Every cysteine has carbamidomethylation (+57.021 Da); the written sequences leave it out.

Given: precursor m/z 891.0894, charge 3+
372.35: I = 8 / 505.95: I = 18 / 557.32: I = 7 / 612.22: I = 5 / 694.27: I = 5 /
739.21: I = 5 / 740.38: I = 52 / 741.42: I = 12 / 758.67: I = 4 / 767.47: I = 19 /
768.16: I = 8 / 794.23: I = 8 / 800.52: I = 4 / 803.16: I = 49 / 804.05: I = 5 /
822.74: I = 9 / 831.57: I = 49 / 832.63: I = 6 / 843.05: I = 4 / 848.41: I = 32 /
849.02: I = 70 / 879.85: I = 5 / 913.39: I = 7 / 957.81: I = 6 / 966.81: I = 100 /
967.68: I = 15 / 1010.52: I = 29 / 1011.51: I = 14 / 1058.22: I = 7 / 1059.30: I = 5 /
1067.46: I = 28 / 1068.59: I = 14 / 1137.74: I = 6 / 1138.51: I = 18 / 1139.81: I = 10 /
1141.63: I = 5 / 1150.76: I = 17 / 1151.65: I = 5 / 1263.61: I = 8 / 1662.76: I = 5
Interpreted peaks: no assignments
Ranked matches: none found

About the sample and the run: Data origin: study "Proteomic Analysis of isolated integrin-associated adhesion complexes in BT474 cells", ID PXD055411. The biological material was derived from Homo sapiens. Recorded for this sample: strain: BT474; material: isolated integrin-associated adhesion complexes. The experiment used LTQ FT as its mass spectrometer. Fragment m/z values are accurate only to about 0.5.